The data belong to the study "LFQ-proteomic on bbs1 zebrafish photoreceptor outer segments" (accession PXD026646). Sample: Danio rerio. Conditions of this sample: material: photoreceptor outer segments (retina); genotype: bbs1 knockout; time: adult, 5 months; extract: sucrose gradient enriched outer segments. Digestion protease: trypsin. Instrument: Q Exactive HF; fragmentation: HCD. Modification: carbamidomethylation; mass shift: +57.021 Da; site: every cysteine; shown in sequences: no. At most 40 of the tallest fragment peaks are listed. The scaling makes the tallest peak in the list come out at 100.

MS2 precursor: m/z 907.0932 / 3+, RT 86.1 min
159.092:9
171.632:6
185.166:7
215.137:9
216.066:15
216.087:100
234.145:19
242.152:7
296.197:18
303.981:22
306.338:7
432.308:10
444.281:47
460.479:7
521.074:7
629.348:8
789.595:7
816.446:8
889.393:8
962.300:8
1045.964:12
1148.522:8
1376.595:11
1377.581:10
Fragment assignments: 159.092 imm. W; 215.137 b2; 234.145 y2; 296.197 b3-H2O; 444.281 y4; 629.348 b6; 1045.964 y18 2+; 1148.522 y9; 1376.595 y11
Likeliest peptide: LTVVDTPGFGDQINNDNCWEPISK
Probability correct: 90%
Modifications: only the fixed ones; Molecular formula: C118H179N31O41S; Precursor error: -0.7 ppm; Bonds covered: 6 of 23; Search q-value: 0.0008; Protein: Neuronal-specific septin-3 (septin3, A2BGU8); Protein positions: 133-156; Taxon: Danio rerio; Residues the ladder does not order: L1-T2, V3-T6, P7-I13, D16-E20, P21-I22, S23-K24